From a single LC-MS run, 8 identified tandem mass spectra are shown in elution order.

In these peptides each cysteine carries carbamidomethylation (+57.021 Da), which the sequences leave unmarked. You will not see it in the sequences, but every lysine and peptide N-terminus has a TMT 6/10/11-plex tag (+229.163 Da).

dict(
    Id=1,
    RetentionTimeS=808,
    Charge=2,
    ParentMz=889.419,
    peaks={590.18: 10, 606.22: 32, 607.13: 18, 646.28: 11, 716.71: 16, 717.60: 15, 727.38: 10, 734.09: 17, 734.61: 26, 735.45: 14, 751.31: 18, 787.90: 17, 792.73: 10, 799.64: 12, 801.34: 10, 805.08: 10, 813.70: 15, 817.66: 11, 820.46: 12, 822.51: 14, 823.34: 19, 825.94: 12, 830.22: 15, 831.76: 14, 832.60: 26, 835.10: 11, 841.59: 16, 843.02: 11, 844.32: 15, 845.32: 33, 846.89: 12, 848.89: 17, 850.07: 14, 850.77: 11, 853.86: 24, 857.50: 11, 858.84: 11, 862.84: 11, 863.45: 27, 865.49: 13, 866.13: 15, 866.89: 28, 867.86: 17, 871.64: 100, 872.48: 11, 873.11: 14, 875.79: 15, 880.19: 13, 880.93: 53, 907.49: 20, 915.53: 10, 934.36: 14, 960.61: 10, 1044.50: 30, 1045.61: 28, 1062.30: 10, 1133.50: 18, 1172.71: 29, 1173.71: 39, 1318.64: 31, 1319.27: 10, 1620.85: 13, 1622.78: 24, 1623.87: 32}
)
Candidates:
* TEGQAQAEQPSCSR, probability 0.99
Mods: only the fixed ones; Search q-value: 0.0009
Assigned peaks:
606.22 y5
844.32 b6
863.45 y7
915.53 b7
934.36 y8
1044.50 b8
1062.30 y9
1133.50 y10
1172.71 b9
1318.64 y12

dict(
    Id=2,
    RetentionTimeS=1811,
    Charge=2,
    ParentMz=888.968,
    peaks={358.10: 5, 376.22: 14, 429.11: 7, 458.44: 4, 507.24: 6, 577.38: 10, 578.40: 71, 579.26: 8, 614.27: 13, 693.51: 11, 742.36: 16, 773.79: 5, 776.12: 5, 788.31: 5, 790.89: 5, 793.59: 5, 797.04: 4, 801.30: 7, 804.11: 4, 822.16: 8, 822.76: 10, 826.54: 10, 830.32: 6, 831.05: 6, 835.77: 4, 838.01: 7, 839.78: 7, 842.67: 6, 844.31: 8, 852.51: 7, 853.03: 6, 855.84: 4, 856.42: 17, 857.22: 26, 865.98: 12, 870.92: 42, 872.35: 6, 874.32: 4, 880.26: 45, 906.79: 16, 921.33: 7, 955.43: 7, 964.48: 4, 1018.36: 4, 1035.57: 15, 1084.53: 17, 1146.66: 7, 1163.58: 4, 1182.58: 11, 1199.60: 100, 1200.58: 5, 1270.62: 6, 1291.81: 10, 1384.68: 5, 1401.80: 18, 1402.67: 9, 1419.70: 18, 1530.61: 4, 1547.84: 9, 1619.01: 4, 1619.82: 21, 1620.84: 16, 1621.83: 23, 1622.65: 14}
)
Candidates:
* QQQQNVEDAMK, probability 0.99
Mods: only the fixed ones; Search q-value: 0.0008
Assigned peaks:
358.10 b1
376.22 y1
458.44 a2
507.24 y2
578.40 y3
579.26 y3 isotope
614.27 b3
693.51 y4
742.36 b4
856.42 b5
880.26 p-H2O++
921.33 y6
955.43 b6
1035.57 y7
1084.53 b7
1146.66 y8-NH3
1163.58 y8
1182.58 b8-NH3
1199.60 b8
1200.58 b8 isotope
1270.62 b9
1291.81 y9
1384.68 b10-NH3
1401.80 b10 or y10-H2O
1419.70 y10

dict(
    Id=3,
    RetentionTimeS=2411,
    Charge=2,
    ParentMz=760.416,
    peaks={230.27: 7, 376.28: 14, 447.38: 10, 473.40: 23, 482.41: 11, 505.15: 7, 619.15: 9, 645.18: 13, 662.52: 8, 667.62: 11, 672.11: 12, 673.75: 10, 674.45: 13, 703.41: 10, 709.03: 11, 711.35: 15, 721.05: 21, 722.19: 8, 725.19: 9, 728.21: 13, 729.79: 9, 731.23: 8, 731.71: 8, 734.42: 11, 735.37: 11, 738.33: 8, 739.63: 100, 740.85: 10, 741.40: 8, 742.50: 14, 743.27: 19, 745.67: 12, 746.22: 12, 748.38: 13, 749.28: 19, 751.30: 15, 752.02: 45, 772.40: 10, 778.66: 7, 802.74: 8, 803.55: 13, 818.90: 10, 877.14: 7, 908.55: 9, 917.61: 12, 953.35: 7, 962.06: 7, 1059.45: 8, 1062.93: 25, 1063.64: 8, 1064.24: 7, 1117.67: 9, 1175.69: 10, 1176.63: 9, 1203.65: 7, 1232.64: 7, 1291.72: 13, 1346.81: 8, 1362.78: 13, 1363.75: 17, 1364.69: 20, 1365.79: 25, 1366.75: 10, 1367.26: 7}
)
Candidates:
* SSGSAEQSLVGLR, probability 0.90
Mods: only the fixed ones; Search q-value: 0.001
Assigned peaks:
376.28 a2
619.15 b5
748.38 b6
751.30 p-H2O++
772.40 y7
1175.69 b10
1176.63 b10 isotope
1203.65 y12
1232.64 b11

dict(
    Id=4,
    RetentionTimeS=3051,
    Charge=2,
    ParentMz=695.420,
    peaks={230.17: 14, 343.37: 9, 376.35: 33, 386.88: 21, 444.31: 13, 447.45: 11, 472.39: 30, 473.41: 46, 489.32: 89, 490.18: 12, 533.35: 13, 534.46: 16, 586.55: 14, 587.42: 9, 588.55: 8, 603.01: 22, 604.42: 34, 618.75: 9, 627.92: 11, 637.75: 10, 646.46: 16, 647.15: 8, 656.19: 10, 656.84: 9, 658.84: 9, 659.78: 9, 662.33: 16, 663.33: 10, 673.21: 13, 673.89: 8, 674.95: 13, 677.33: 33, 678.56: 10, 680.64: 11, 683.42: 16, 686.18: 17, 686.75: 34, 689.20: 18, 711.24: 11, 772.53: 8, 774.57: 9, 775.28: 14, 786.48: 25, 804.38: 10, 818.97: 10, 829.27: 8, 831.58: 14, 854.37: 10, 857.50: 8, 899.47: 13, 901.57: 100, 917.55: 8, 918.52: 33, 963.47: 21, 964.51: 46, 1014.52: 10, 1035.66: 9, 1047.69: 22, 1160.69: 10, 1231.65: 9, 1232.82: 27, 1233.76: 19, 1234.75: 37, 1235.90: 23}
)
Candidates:
* LESNIDLK, probability 0.99
Mods: only the fixed ones; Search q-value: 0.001
Assigned peaks:
343.37 b1
376.35 y1
444.31 a2
472.39 b2
489.32 y2
490.18 y2 isotope
604.42 y3
686.75 p-H2O++
786.48 b5
831.58 y5
901.57 b6
918.52 y6
1014.52 b7
1047.69 y7

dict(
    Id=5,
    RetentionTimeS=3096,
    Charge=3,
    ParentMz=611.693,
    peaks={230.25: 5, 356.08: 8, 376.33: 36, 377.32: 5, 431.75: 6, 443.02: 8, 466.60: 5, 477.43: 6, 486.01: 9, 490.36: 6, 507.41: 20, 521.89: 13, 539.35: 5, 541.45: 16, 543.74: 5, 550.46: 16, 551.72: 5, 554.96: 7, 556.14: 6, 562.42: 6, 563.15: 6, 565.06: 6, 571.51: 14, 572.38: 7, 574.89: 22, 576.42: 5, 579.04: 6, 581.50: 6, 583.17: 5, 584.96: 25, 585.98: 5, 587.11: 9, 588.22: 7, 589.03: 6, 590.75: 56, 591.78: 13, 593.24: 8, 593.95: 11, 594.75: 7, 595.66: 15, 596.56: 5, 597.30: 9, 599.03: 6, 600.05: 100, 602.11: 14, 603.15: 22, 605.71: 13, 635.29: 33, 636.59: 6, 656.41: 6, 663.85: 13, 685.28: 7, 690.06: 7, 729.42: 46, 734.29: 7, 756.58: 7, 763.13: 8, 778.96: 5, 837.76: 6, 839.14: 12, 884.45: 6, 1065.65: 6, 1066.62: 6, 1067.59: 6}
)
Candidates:
* LQLTAQSQVQMK, probability 0.99
Mods: only the fixed ones; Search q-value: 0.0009
Assigned peaks:
376.33 y1
377.32 y1 isotope
443.02 b6++
490.36 y2-NH3
507.41 y2
539.35 y7++
541.45 b8-H2O++
550.46 b8++
574.89 y8++
590.75 b9-H2O++
600.05 b9++
605.71 p-H2O+++
635.29 y3
663.85 b10++
729.42 b11++
756.58 b5
884.45 b6

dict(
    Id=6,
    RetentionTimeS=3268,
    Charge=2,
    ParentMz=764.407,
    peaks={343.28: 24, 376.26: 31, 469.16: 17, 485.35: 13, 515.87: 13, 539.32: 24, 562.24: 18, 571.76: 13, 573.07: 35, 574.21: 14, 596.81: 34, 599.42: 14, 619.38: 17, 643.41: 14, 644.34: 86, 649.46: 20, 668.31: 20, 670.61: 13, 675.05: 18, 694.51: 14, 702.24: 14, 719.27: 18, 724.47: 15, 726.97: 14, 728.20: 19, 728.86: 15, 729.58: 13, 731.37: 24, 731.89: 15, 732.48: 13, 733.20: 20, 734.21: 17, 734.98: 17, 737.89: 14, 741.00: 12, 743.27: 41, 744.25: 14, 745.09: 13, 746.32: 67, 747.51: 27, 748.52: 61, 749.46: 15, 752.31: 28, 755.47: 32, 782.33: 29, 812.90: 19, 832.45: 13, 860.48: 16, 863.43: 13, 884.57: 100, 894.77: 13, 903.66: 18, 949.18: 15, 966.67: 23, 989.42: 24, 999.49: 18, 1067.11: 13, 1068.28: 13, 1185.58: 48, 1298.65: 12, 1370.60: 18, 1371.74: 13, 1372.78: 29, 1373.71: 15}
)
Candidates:
* IWDSEEYK, probability 0.99
Mods: only the fixed ones; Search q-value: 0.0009
Assigned peaks:
343.28 b1
376.26 y1
539.32 y2
644.34 b3
668.31 y3
731.37 b4
755.47 p-H2O++
832.45 a5
860.48 b5
884.57 y5
989.42 b6
999.49 y6
1185.58 y7

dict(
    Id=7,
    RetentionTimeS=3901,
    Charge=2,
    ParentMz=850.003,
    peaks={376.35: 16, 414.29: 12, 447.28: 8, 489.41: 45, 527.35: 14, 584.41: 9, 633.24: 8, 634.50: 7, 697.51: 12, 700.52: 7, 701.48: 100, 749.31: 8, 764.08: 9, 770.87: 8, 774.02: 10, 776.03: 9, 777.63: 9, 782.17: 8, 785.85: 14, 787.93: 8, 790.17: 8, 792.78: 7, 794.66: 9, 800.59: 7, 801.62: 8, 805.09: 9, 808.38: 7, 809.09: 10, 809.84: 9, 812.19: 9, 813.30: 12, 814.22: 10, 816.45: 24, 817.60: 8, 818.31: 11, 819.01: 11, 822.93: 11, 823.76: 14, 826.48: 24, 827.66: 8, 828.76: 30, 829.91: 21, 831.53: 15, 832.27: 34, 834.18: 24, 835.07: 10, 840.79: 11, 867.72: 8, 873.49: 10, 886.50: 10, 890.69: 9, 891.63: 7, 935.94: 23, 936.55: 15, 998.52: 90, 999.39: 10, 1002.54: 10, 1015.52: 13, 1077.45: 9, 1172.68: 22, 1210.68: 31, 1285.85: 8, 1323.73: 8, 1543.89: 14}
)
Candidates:
* ALIGLEGDPDLK, probability 0.99
Mods: only the fixed ones; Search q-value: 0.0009
Assigned peaks:
376.35 y1
414.29 b2
489.41 y2
527.35 b3
584.41 b4
634.50 y10-H2O++
697.51 b5
701.48 y4
816.45 y5
817.60 y5 isotope
826.48 b6
827.66 b6 isotope
873.49 y6
998.52 b8
999.39 b8 isotope
1002.54 y7
1172.68 y9
1210.68 b10
1285.85 y10
1323.73 b11

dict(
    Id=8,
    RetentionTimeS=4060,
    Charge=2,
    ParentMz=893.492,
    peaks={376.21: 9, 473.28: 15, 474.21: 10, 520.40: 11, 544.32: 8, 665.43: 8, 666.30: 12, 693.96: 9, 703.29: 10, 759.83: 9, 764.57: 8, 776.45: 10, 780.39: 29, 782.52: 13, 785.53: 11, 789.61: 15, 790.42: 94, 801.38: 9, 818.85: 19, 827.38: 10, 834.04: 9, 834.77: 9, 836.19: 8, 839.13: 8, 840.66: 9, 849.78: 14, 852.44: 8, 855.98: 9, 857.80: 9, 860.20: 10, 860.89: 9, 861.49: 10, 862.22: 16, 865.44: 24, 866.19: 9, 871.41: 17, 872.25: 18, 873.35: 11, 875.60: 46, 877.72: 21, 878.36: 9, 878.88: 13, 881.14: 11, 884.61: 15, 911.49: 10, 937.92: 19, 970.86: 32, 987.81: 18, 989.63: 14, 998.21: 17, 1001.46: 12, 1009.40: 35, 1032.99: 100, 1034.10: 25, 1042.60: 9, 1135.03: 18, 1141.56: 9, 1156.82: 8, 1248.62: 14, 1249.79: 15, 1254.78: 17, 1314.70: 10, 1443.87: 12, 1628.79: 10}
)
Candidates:
* LEGTLEEASLPLER, probability 0.90
Mods: only the fixed ones; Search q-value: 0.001
Assigned peaks:
785.53 y7
872.25 b6
873.35 b6 isotope
884.61 p-H2O++
1001.46 b7
1141.56 b9-H2O
1156.82 y10
1254.78 b10-H2O
1314.70 y12
1443.87 y13

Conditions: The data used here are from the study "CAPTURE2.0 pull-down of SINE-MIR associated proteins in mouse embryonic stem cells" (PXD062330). Species: Mus musculus. CAPTURE2.0 biotin pull-down eluates digested on S-Trap micro columns, TMTsixplex labelled and pooled; nanoLC on ACQUITY BEH C18 column coupled to Orbitrap Eclipse Tribrid, LC-MS/MS. Sample conditions: strain: embryonic stem cells; material: cells; extract: CAPTURE2.0 biotin pull-down (biotinylated dCas9 with MIR-targeting sgRNAs). The peptides come from proteins digested with trypsin. Fragmentation by CID; spectra measured on Orbitrap Eclipse. Fragment masses are of low resolution, good to about 0.5 m/z.